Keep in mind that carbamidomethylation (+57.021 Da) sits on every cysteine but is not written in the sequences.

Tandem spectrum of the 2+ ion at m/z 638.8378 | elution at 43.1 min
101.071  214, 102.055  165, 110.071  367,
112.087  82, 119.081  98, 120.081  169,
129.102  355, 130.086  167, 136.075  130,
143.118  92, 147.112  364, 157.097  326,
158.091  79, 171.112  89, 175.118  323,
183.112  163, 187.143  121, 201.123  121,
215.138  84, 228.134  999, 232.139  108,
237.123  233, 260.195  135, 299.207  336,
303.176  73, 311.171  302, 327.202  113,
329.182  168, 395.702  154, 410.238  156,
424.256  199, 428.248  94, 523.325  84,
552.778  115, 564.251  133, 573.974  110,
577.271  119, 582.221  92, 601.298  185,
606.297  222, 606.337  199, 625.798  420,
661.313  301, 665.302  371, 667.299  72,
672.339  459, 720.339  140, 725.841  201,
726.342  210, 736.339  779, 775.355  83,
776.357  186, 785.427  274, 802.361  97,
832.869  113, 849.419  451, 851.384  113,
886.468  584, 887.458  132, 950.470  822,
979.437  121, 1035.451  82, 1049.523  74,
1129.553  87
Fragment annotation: {"y1 +R": 175.12, "y2 +G": 232.14, "y3 +A": 303.18, "y5 +NM[+15.9949]": 564.25, "y6 +T": 665.30, "y7 +A": 736.34, "y8 +I": 849.42, "y9 +T": 950.47, "b2 +VG": 157.10, "b3 +A": 228.13, "b4 +V": 327.20, "b5 +T": 428.25, "y1-NH3": 158.09, "y7-CH4SO": 672.34, "y8-CH4SO": 785.43, "y9-CH4SO": 886.47, "b5-H2O": 410.24, "b6-H2O": 523.33, "a2": 129.10, "a4": 299.21, "int(GAVT)": 329.18, "immonium R-NH3": 112.09}
Leading candidate: VGAVTIATNM[+15.9949]AGR, probability 99%
PTMs: oxidation on M10; Error: +0.4 ppm; Source protein: Protein translocase subunit SecA (Mp_5g09750, A0AAF6BGP6); Position in protein: 583-595; Taxon: Marchantia polymorpha; Measured neutral mass: 1275.661 Da

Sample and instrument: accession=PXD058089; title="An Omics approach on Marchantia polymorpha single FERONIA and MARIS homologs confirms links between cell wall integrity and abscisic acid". The sample analysed here came from Marchantia polymorpha. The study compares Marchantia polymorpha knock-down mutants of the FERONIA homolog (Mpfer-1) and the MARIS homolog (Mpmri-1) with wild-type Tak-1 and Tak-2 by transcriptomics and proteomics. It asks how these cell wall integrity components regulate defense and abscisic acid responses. The sample: run type: fraction series; material: thallus with rhizoids; pooled conditions: Tak-1, Tak-2, Mpfer-1, Mpmri-1; extract: strong cation exchange fractionation; fraction: SCX fraction 7. Cleaved with trypsin. The instrument was Q Exactive Plus, and the fragmentation method was HCD.